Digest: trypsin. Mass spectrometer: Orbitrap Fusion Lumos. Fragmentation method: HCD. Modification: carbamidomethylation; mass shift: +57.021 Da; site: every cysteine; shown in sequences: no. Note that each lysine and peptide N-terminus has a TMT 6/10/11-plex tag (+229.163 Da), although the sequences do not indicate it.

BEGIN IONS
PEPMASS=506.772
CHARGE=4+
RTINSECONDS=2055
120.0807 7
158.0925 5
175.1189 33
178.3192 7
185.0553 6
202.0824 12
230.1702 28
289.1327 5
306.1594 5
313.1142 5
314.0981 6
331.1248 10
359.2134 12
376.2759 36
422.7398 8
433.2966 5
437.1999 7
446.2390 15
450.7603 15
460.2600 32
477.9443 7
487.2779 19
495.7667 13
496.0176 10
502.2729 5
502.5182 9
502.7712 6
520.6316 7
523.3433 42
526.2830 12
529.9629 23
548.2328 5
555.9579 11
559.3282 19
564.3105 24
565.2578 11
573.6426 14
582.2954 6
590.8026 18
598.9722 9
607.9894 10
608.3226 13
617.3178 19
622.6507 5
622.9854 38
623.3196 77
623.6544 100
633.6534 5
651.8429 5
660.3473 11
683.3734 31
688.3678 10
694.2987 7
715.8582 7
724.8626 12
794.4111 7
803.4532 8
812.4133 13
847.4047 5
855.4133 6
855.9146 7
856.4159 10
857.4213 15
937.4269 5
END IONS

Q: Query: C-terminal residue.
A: The residue is arginine (R).

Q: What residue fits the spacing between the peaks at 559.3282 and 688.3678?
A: It works out to 129.0396, which fits glutamate (E) (residue mass 129.0426).

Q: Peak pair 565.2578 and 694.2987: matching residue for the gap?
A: A difference of 129.0409 is observed; it matches glutamate (E), residue mass 129.0426.

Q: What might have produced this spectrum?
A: ETVEREKEQMMR - high

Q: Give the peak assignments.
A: 158.0925 [y1-NH3], 175.1189 [y1], 230.1702 [intact tag], 289.1327 [y2-NH3], 306.1594 [y2], 359.2134 [b1], 422.7398 [b5^2+], 437.1999 [y3], 446.2390 [y8^3+], 460.2600 [b2], 487.2779 [b8^3+], 502.2729 [p-H2O^4+], 502.5182 [p-NH3^4+], 502.7712 [p-NH3^4+ isotope], 526.2830 [y6^2+], 529.9629 [b9^3+], 548.2328 [y4-NH3], 555.9579 [y11^3+], 559.3282 [b3], 565.2578 [y4], 573.6426 [b10^3+], 582.2954 [y7-NH3^2+], 590.8026 [y7^2+], 617.3178 [b11^3+], 660.3473 [y8-NH3^2+], 688.3678 [b4], 694.2987 [y5], 724.8626 [y9-NH3^2+]

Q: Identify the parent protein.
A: Ezrin (EZR, P15311), residues 331 to 342.

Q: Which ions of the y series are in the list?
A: y1, y2, y3, y4, y5, y6, y7, y8 and y11.

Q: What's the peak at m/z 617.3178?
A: The annotation at m/z 617.3178 is b11^3+, which stands for the first 11 residues (ETVEREKEQMM), charge 3+.